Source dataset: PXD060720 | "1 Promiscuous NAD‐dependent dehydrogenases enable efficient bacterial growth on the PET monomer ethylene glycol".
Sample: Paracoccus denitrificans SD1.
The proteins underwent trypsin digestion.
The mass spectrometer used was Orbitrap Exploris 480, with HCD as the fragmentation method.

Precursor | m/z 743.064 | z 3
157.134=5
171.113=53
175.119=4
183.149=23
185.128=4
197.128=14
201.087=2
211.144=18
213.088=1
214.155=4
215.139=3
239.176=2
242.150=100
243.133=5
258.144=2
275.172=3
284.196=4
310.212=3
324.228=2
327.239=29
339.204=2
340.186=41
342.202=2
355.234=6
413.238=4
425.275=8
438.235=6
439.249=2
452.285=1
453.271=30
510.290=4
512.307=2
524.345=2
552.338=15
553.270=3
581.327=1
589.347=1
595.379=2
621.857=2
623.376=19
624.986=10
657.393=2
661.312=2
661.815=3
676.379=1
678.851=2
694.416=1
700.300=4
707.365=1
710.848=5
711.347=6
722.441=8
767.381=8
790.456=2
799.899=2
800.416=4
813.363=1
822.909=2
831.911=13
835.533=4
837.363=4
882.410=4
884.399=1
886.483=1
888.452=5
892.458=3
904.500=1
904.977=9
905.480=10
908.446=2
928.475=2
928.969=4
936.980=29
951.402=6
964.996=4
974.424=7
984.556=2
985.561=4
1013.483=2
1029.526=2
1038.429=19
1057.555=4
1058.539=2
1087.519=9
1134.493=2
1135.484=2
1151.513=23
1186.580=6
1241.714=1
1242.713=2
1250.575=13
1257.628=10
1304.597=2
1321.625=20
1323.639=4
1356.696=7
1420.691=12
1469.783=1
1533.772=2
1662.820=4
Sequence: IGALPIEIVAVISNHM(ox)DYQK - very high
Mods: oxidation on M16
Theoretical neutral mass: 2226.1718 Da
Intensity explained: 83%
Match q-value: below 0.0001
Protein's organism: Paracoccus denitrificans
Precursor neutral mass: 2226.170 Da
Residues whose order the peaks leave open: Q19-K20
Ion assignments: 275.17 -> y2+, 438.24 -> y3+, 553.27 -> y4+, 700.30 -> y5+, 837.36 -> y6+, 951.40 -> y7+, 1038.43 -> y8+, 1151.51 -> y9+, 1250.58 -> y10+, 1321.63 -> y11+, 661.31 -> y11++, 1420.69 -> y12+, 710.85 -> y12++, 1533.77 -> y13+, 767.38 -> y13++, 1662.82 -> y14+, 831.91 -> y14++, 888.45 -> y15++, 936.98 -> y16++, 1057.56 -> y19++, 171.11 -> b2+, 242.15 -> b3+, 355.23 -> b4+, 452.29 -> b5+, 694.42 -> b7+, 258.14 -> y2-NH3+, 1087.52 -> y9-CH4SO+, 1134.49 -> y9-NH3+, 1186.58 -> y10-CH4SO+, 1257.63 -> y11-CH4SO+, 1304.60 -> y11-NH3+, 1356.70 -> y12-CH4SO+, 678.85 -> y12-CH4SO++, 1469.78 -> y13-CH4SO+, 822.91 -> y14-H2O++, 904.98 -> y16-CH4SO++, 928.48 -> y16-NH3++, 886.48 -> b17-H2O++, 214.16 -> a3+, 327.24 -> a4+, 157.13 -> internal-AL-CO, 183.15 -> internal-LP-CO, 185.13 -> internal-AL, 211.14 -> internal-LP, 215.14 -> internal-IE-CO, 243.13 -> internal-IE, 284.20 -> internal-IVA, 324.23 -> internal-LPI, 339.20 -> internal-GALP, 340.19 -> internal-PIE, 342.20 -> internal-EIV, 413.24 -> internal-EIVA, 453.27 -> internal-LPIE, 552.34 -> internal-PIEIV, 623.38 -> internal-PIEIVA, 711.35 -> y12++ iso1, 905.48 -> y16-CH4SO++ iso1, 928.97 -> y16-NH3++ iso1